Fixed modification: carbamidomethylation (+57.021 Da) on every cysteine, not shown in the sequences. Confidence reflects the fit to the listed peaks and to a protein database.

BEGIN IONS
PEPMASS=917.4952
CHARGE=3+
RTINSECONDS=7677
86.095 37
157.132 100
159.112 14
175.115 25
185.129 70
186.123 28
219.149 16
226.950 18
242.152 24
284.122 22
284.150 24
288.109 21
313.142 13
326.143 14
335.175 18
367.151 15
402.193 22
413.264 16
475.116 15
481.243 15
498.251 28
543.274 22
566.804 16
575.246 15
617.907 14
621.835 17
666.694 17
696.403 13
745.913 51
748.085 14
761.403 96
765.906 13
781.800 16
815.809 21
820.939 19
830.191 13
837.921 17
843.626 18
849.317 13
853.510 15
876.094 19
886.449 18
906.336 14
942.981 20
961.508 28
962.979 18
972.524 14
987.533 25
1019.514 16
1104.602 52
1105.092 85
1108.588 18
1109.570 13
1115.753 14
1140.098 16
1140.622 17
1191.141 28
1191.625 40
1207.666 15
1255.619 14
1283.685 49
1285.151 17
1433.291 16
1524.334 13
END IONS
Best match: unassigned
Neutral mass: 2749.464 Da

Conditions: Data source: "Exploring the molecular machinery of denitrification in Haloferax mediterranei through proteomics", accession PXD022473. Sample species: Haloferax mediterranei ATCC 33500. Sample conditions: strain: R-4 (ATCC 33500); material: membrane fraction (detergent micelles); genotype: wild type; treatment: anaerobic with 50 mM nitrate (denitrifying); time: 6 days anaerobic incubation; medium: 20% salt water with 0.5% yeast extract; extract: Triton X-100 solubilised membrane proteins; method: reversed-phase peptide LC, positive ESI QTOF, Auto MS/MS. The enzyme used for digestion was trypsin. Fragmentation | CID.